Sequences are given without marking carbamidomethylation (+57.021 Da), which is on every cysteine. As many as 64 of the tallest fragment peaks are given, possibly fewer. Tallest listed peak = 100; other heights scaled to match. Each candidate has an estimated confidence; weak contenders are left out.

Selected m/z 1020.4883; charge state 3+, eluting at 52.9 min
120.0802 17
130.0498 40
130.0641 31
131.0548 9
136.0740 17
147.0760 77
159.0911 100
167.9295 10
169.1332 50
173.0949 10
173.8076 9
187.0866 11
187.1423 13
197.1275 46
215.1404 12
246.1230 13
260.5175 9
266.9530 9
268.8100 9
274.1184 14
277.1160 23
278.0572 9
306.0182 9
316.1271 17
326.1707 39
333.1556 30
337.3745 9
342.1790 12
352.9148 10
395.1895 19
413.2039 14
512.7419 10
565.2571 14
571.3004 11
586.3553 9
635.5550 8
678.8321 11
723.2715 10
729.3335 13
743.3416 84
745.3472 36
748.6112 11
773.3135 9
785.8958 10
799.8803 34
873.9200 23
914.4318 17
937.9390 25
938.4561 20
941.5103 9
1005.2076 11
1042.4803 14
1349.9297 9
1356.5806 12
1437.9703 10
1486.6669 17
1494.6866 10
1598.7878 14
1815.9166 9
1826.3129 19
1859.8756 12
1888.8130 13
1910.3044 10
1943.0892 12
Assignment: LTYDHFHQSVQEIFEVNNLPVESWQ, 90%
Theoretical neutral mass: 3058.4461 Da; Error: -1.0 ppm; Matched intensity: 61%; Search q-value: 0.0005; Protein: AP-1 complex subunit gamma-like 2 (AP1G2, O75843); Position in protein: 761-785; Precursor neutral mass: 3058.443 Da; Order not fixed by the main ion series: L1-T2, Y3-H7, V10-Q11, F14-E15, V16-L19, P20-S23
Fragment annotation: 159.0911 (imm. W), 743.3416 (b12^2), 147.0760 (y1), 197.1275 (b2-H2O), 130.0498 (y1-NH3), 326.1707 (int. PVE), 745.3472 (y6), 799.8803 (b13^2), 333.1556 (y2), 937.9390 (b15^2), 277.1160 (int. FE), 914.4318 (b7), 136.0740 (imm. Y), 316.1271 (y2-NH3), 120.0802 (imm. F), 274.1184 (int. SW), 565.2571 (b9^2), 413.2039 (int. PVES), 1042.4803 (b8), 1598.7878 (b13), 246.1230 (int. SW-CO), 187.1423 (a2), 342.1790 (int. NNL), 215.1404 (b2), 678.8321 (b11^2), 512.7419 (b8-H2O^2), 131.0548 (y1-NH3 isotope)

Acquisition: This sample is of Homo sapiens origin. Proteolytic enzyme: trypsin. The instrument was LTQ Orbitrap Velos, and the fragmentation method was HCD.